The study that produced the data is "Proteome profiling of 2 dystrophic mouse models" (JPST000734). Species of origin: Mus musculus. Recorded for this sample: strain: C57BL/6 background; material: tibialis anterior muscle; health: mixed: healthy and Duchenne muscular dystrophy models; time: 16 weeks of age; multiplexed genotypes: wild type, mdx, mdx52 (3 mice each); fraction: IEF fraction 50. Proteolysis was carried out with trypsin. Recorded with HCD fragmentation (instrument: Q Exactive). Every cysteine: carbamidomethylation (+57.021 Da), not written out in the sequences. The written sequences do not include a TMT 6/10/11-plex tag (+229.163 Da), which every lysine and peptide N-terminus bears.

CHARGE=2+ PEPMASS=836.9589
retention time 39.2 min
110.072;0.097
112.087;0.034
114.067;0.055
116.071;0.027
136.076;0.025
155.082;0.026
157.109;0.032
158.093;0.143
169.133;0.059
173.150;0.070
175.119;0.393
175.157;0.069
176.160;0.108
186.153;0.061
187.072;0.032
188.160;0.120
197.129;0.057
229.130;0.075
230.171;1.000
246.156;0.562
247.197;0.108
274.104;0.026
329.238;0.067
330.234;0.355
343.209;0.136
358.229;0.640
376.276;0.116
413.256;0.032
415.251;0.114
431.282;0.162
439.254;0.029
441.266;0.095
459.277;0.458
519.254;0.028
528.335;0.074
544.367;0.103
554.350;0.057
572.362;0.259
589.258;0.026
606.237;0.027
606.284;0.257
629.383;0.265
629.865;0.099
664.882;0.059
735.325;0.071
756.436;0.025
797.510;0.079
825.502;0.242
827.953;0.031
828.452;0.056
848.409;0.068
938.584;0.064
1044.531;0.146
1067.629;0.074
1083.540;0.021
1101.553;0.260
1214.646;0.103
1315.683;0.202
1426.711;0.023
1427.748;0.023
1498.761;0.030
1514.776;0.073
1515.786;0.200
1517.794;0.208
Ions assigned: 175.12 -> y1 +R, 246.16 -> y2 +A, 519.25 -> y5 +SGE, 606.28 -> y6 +S, 735.33 -> y7 +E, 848.41 -> y8 +L, 1044.53 -> y10 +PV, 1101.55 -> y11 +G, 1214.65 -> y12 +L, 1315.68 -> y13 +T, 358.23 -> b1 +Q, 459.28 -> b2 +T, 572.36 -> b3 +L, 629.38 -> b4 +G, 825.50 -> b6 +PV, 938.58 -> b7 +L, 1067.63 -> b8 +E, 1427.75 -> b12, 157.11 -> y1-H2O, 158.09 -> y1-NH3, 229.13 -> y2-NH3, 589.26 -> y6-NH3, 1083.54 -> y11-H2O, 441.27 -> b2-H2O, 554.35 -> b3-H2O, 330.23 -> a1, 431.28 -> a2, 544.37 -> a3, 797.51 -> a6, 827.95 -> prec-H2O 2+, 155.08 -> int GP, 169.13 -> int PV-CO, 187.07 -> int GE, 197.13 -> int PV, 274.10 -> int SGE, 439.25 -> int PVLE, 112.09 -> R-NH3 immonium, 230.17 -> cleaved tag, 828.45 -> prec-H2O 2+ iso1
What it could be: {"QTLGPVLESSGEAR": "very strong, 99%"}
Cleavages seen: 10 of 13; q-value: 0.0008; Neutral mass: 1671.903 Da; Stretches of unproven order: P5-V6, S10-E12